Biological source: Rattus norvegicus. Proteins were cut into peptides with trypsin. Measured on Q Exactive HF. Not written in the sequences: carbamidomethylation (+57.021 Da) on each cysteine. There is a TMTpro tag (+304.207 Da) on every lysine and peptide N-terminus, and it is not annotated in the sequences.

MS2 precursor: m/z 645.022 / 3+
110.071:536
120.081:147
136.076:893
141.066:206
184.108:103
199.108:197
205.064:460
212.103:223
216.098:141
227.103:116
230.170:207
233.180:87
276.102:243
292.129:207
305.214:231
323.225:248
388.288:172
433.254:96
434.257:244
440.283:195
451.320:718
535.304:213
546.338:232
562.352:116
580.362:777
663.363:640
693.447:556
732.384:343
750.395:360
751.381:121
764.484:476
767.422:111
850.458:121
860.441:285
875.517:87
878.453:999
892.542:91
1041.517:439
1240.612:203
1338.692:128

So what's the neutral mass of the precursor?
The expression (m/z − 1.00728) × 3 evaluates to 1932.044 Da.

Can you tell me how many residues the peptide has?
Number of residues: 11.

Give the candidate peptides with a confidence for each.
ETQSQYQALEK
Posterior probability: 99%

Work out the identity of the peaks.
136.08 Y immonium, 216.10 int. QS, 292.13 int. QY, 305.21 cleaved tag, 434.26 b1, 451.32 y1, 535.30 b2, 562.35 y2-H2O, 580.36 y2, 663.36 b3, 693.45 y3, 732.38 b4-H2O, 750.40 b4, 764.48 y4, 850.46 a5, 860.44 b5-H2O, 875.52 y5-NH3, 878.45 b5, 892.54 y5, 1041.52 b6, 1240.61 b8

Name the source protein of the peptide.
Neurabin-1 (Ppp1r9a, O35867), residues 753 to 763.

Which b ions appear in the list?
b1, b2, b3, b4, b5, b6 and b8.

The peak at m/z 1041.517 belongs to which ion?
m/z: 1041.517 | Ion: b6 | Description: the first 6 residues (ETQSQY), charge 1+